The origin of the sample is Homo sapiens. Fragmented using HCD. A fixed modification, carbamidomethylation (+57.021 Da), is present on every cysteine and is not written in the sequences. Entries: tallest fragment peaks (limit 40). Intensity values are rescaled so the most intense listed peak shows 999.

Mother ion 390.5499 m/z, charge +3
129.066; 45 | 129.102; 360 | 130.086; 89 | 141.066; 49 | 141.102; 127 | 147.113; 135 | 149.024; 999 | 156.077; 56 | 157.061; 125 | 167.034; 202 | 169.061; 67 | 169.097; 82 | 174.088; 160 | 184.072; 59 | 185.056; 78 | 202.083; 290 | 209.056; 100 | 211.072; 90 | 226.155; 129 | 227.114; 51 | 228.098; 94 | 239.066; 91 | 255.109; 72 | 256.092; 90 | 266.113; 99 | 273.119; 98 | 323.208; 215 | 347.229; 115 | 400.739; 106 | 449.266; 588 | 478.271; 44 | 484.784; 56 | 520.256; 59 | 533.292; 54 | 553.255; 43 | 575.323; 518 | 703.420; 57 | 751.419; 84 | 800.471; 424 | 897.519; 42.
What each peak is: 147.113 (y1) | 347.229 (y3) | 478.271 (y4) | 575.323 (y5) | 703.420 (y6) | 800.471 (y7) | 400.739 (y7^2+) | 897.519 (y8) | 449.266 (y8^2+) | 484.784 (y9^2+) | 202.083 (b2) | 273.119 (b3) | 129.102 (y1-18) | 130.086 (y1-17) | 184.072 (b2-18) | 185.056 (b2-17) | 255.109 (b3-18) | 256.092 (b3-17) | 174.088 (a2) | 141.102 (internal AP-28) | 169.097 (internal AP) | 226.155 (internal PK) | 323.208 (internal PPK)
Top hit: NSAPPKPMSLK, 99%
Calculated monoisotopic mass: 1168.6274 Da
Precursor error: +0.4 ppm
Explained intensity: 63%
Source protein: T-complex protein 10A homolog 1 (TCP10L, Q8TDR4)
Observed mass: 1168.628 Da
Order taken from the database: N1-S2, S9-L10